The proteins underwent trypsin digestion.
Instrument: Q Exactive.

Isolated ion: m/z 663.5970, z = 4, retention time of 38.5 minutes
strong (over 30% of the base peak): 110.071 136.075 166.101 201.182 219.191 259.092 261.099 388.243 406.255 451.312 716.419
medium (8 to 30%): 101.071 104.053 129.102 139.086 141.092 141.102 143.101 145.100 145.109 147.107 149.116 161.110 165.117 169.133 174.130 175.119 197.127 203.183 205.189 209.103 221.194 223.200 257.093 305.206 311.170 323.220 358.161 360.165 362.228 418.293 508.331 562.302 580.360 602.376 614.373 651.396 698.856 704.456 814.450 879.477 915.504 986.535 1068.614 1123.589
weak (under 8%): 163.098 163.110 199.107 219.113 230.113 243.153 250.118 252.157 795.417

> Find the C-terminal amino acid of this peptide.
Lysine, symbol K.

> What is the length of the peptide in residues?
Residue count: 18.

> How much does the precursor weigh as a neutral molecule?
The value is 2650.359 Da, the product of (m/z − 1.00728) and 4.

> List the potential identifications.
[iTRAQ8plex]-TPVNYTQFAAMHATYAEK[iTRAQ8plex]
Estimated confidence: 99%

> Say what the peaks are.
mz,ion
136.075,Y immonium
451.312,y1+
110.071,H immonium
406.255,b1+
716.419,b4+
602.376,b3+
311.170,internal PVN
915.504,y5+
101.071,Q immonium
651.396,y3+
580.360,y2+
814.450,y4+
986.535,y6+
104.053,M immonium
1123.589,y7+
562.302,y7++
698.856,y10++
879.477,b5+

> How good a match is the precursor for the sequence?
Computed m/z 663.5991, giving -3.2 ppm error.

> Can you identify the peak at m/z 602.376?
At m/z 602.376 the ion is b3+, which denotes the first 3 residues (TPV), charge 1+.

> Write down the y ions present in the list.
y1, y2, y3, y4, y5, y6, y7 and y10.

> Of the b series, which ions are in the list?
b1, b3, b4 and b5.